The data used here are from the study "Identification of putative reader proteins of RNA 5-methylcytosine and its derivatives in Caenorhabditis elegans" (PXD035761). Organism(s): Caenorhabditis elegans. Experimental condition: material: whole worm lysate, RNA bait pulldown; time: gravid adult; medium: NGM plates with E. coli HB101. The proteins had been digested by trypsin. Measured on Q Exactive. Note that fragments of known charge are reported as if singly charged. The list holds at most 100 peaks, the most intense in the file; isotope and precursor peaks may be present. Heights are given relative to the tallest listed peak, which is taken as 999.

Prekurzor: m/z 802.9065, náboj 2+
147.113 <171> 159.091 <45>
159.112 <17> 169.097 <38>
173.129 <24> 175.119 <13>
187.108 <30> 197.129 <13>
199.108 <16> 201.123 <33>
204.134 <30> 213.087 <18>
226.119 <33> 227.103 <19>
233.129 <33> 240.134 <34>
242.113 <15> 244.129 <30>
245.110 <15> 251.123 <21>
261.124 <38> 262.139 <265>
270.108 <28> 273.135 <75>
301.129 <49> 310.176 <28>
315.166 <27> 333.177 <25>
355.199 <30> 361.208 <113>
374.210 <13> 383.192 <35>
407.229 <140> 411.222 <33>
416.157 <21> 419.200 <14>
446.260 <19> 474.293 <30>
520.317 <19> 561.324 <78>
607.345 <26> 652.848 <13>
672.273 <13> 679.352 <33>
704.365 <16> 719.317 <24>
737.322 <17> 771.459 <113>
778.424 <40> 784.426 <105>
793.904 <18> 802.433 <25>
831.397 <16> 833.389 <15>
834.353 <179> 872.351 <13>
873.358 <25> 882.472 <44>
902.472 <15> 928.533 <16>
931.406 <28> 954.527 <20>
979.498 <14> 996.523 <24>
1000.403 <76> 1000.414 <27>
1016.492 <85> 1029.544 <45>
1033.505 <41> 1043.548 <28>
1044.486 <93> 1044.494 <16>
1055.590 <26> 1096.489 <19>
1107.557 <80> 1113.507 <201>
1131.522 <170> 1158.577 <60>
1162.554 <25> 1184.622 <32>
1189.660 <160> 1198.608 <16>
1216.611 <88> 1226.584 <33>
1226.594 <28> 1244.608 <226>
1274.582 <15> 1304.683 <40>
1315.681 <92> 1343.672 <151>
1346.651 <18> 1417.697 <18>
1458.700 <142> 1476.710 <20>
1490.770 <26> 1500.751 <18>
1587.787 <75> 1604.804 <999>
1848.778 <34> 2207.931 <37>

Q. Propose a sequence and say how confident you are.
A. NWDFRDPISLVDK [0.99]

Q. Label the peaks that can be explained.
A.
- y1, 147.113
- Imm-W, 159.091
- internal IS-CO, 173.129
- internal IS, 201.123
- internal DP, 213.087
- y2-H2O, 244.129
- y2-NH3, 245.110
- y2, 262.139
- a2, 273.135
- b2, 301.129
- y3, 361.208
- b3, 416.157
- y4, 474.293
- y5, 561.324
- y11++, 652.848
- y7, 771.459
- precursor-H2O++, 793.904
- b6, 834.353
- b7, 931.406
- a8, 1016.492
- b8, 1044.486
- b9-H2O, 1113.507
- b9, 1131.522
- y10, 1189.660
- a10, 1216.611
- b10-H2O, 1226.594
- b10, 1244.608
- y11, 1304.683
- a11, 1315.681
- b11, 1343.672
- b12, 1458.700
- y12, 1490.770
- precursor, 1604.804

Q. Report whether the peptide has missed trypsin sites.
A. The enzyme failed to cut after R5, giving a count of 1.